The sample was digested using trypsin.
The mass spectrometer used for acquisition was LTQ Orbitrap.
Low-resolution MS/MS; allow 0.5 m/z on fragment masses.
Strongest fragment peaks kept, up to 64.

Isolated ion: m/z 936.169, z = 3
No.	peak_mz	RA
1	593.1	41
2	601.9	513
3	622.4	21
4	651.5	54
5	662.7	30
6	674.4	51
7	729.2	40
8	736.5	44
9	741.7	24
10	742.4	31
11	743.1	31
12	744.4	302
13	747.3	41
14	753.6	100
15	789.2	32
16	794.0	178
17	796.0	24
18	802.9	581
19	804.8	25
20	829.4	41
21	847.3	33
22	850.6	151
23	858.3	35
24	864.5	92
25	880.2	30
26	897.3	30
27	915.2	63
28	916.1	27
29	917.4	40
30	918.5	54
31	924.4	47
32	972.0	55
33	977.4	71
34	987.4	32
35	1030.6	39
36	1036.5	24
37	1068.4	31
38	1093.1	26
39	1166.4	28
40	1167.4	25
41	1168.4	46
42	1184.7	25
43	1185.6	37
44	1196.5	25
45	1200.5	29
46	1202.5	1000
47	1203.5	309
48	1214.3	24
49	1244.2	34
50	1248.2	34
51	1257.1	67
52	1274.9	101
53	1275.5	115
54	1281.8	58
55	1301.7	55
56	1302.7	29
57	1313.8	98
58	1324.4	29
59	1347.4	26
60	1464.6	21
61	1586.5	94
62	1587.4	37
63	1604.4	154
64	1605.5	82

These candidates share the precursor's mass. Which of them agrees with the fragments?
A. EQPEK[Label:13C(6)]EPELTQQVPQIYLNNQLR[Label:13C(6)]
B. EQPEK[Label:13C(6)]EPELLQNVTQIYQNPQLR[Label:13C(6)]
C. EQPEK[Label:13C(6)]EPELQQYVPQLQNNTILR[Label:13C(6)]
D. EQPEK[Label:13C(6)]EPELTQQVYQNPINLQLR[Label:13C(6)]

C - EQPEK[Label:13C(6)]EPELQQYVPQLQNNTILR[Label:13C(6)]. Count of matched b and y ions: 7 for A, 8 for B, 23 for C and 6 for D.

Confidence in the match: 99%
What each peak is: 1202.5 -> y10, 802.9 -> b13++, 601.9 -> y10++, 1203.5 -> y10 iso1, 744.4 -> b12-H2O++, 794.0 -> b13-H2O++, 1604.4 -> b13, 850.6 -> y21+++, 1275.5 -> y21++, 753.6 -> b12++, 1313.8 -> b22++, 1586.5 -> b13-H2O, 864.5 -> y7, 1605.5 -> b13 iso1, 977.4 -> y8, 1257.1 -> b21++, 1301.7 -> y11, 972.0 -> b16++, 651.5 -> y11++, 736.5 -> y6, 747.3 -> b6, 917.4 -> y15++, 729.2 -> b6-H2O, 1030.6 -> y17++, 1185.6 -> y10-NH3, 1587.4 -> b13-H2O iso1, 847.3 -> y7-NH3, 1068.4 -> b9-H2O, 1200.5 -> b20++, 1302.7 -> y11 iso1, 1093.1 -> b18++, 1196.5 -> b10-H2O, 1464.6 -> y12, 622.4 -> y5